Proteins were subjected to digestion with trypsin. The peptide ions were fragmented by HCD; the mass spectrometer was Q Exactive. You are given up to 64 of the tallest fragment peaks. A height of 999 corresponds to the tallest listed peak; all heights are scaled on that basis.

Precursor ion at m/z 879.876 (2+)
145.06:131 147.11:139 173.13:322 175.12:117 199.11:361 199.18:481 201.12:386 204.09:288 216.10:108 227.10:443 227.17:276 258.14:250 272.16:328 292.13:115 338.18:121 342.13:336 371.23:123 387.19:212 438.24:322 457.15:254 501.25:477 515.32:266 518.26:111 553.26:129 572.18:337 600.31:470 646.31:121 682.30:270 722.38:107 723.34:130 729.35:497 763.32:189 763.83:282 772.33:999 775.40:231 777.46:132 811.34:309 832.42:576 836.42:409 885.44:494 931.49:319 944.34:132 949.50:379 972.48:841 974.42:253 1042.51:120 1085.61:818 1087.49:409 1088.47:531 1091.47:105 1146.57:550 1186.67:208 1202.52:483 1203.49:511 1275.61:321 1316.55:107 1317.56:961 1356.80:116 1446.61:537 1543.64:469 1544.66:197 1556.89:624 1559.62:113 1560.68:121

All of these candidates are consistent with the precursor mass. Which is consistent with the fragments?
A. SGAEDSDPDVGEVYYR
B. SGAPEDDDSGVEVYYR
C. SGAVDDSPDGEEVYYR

B - SGAPEDDDSGVEVYYR. Matched ions (b and y): 10 for A, 15 for B and 9 for C.

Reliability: 99%
Fragment annotation: 145.06 is b2, 175.12 is y1, 216.10 is b3, 338.18 is y2, 342.13 is internal PED, 457.15 is internal PEDD, 501.25 is y3, 572.18 is internal PEDDD, 600.31 is y4, 729.35 is y5, 763.32 is y13-H2O 2+, 763.83 is y13-NH3 2+, 772.33 is y13 2+, 885.44 is y7, 972.48 is y8, 1087.49 is y9, 1202.52 is y10, 1317.56 is y11, 1446.61 is y12, 1543.64 is y13
Likely also present: LLTQHENIKNEIDNYEEDYQK (3+), giving 147.11 is y1, 227.17 is b2, 438.24 is y3, 553.26 is y4, 682.30 is y5, 722.38 is b6, 836.42 is b7, 949.50 is b8